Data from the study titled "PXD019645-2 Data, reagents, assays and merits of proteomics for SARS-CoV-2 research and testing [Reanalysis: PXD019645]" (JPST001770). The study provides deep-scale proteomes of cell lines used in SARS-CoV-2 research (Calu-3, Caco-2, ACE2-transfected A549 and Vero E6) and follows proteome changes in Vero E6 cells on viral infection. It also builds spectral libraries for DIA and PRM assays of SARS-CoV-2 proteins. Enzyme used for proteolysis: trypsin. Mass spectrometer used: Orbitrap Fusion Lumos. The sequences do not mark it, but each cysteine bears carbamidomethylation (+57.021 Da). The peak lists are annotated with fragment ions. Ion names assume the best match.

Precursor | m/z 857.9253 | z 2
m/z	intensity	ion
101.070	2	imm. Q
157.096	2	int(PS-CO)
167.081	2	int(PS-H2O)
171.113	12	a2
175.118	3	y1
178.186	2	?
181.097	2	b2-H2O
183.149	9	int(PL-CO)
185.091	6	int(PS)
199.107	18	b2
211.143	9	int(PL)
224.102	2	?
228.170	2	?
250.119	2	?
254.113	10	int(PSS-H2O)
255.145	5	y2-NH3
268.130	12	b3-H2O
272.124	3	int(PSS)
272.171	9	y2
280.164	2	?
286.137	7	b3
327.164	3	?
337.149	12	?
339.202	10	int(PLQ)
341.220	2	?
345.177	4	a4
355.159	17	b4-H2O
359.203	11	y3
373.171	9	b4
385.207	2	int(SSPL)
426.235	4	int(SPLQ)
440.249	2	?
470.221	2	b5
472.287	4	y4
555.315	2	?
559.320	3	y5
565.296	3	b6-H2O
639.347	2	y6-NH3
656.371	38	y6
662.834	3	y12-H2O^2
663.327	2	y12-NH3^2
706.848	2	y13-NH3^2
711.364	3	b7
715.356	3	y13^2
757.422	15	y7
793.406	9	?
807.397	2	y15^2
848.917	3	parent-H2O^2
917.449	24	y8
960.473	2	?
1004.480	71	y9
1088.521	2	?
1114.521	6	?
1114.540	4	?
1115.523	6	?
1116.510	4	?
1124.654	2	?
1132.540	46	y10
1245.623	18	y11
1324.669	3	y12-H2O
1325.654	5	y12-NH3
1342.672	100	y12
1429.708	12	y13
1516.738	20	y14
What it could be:
#1 TPSSPLQSCTPSLSPR, confident, 99%
PTMs: only the fixed ones
Molecular formula: C71H119N21O26S
Calculated mass: 1713.8356 Da
Precursor error: +0.3 ppm
Matched intensity: 89%
Bond coverage: 15 of 15
Residues the ladder does not order: none